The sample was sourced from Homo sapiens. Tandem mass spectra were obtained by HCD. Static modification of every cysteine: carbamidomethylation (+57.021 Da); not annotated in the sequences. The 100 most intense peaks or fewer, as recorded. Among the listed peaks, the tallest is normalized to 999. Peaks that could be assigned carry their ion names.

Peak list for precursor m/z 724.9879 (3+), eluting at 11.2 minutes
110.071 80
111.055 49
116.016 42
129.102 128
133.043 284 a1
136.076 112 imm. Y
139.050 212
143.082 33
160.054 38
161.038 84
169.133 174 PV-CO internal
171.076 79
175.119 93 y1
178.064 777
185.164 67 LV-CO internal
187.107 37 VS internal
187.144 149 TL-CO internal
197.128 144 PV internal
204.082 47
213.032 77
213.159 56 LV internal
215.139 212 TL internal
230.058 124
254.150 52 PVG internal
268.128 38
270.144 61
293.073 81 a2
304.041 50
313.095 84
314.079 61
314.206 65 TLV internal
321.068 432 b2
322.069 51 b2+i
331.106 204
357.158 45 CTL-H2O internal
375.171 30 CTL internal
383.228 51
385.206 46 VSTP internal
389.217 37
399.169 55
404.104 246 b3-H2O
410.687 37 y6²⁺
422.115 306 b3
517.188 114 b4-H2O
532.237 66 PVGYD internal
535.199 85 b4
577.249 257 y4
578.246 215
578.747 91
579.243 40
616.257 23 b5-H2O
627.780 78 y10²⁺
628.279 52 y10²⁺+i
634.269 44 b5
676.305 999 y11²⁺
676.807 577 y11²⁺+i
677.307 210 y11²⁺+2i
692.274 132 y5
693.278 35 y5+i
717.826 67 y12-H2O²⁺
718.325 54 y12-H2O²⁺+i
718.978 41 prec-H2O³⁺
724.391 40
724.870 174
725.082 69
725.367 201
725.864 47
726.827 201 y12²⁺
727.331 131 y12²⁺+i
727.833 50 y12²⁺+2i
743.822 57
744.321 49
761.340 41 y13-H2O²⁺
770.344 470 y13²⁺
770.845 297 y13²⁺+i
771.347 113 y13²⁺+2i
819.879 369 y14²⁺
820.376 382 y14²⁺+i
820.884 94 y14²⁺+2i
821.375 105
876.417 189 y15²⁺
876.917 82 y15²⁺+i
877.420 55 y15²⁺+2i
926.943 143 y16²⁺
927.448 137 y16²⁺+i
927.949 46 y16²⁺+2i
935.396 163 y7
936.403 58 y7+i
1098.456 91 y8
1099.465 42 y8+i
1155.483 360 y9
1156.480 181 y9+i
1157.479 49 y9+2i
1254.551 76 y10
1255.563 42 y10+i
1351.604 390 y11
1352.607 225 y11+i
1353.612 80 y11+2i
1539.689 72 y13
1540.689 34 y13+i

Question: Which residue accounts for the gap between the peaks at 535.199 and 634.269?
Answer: Subtraction gives 99.070, which matches the residue mass of valine (V) (99.068).

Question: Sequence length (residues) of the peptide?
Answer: 18 amino acid residues.

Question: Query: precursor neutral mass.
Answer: Take the m/z, subtract 1.00728, multiply what remains by 3, and you get 2171.942 Da.

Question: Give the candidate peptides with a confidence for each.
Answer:
  CCTLVSTPVGYDKDNCQR | 99%

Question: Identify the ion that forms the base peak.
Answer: The peak at m/z 676.305 is the ion y11²⁺, which here means the last 11 residues (PVGYDKDNCQR), charge 2+.